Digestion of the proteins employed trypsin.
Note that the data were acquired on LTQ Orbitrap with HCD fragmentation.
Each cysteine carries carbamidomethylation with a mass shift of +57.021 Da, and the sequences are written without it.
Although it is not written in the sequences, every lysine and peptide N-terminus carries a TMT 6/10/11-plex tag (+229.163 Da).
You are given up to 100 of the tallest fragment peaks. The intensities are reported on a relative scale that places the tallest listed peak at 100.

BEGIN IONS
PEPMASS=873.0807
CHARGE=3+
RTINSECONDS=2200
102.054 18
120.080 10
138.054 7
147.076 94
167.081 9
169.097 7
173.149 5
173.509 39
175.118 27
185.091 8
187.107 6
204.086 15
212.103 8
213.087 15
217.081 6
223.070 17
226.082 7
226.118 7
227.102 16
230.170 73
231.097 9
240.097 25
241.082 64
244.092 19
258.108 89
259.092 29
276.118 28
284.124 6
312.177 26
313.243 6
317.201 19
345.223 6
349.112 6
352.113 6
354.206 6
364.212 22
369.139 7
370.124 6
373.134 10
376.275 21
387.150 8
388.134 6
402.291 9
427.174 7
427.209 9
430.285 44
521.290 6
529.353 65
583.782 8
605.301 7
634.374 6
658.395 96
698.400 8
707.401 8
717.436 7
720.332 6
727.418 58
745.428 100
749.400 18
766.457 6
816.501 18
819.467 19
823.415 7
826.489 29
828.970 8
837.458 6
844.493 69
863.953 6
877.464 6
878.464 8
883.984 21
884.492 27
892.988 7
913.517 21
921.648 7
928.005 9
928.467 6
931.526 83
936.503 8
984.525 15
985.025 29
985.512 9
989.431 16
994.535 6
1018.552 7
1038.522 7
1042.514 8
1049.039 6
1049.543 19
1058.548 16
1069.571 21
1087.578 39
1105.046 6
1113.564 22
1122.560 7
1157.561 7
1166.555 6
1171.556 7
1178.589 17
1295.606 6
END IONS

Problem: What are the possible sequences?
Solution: {"SLVESVSSS[Phospho]PNKESNEEEQ": "95%"}

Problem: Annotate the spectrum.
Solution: imm. E = 102.054, y1 = 147.076, int(SV-H2O) = 169.097, int(SV) = 187.107, int(PN) = 212.103, int(ES) = 217.081, int(NE-H2O) = 226.082, whole tag = 230.170, int(NE) = 244.092, y2-H2O = 258.108, y2-NH3 = 259.092, y2 = 276.118, b1 = 317.201, int(NEE) = 373.134, y3-H2O = 387.150, y3-NH3 = 388.134, a2 = 402.291, b2 = 430.285, b3 = 529.353, b4 = 658.395, int(PNKE) = 698.400, a5 = 717.436, b5-H2O = 727.418, b5 = 745.428, a6 = 816.501, b6-H2O = 826.489, b6 = 844.493, b12++ = 877.464, b13-H3PO4++ = 892.988, b7-H2O = 913.517, b7 = 931.526, b14-H3PO4++ = 936.503, b8 = 1018.552, b15++ = 1042.514, b9-H3PO4 = 1087.578, b17-H3PO4++ = 1122.560, b17++ = 1171.556

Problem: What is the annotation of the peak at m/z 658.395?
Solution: At m/z 658.395: b4, corresponding to the first 4 residues (SLVE), charge 1+.

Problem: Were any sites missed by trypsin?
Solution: Number missed: 1, directly after K12.

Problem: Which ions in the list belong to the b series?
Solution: b1, b2, b3, b4, b5, b6, b7, b8, b12, b15 and b17.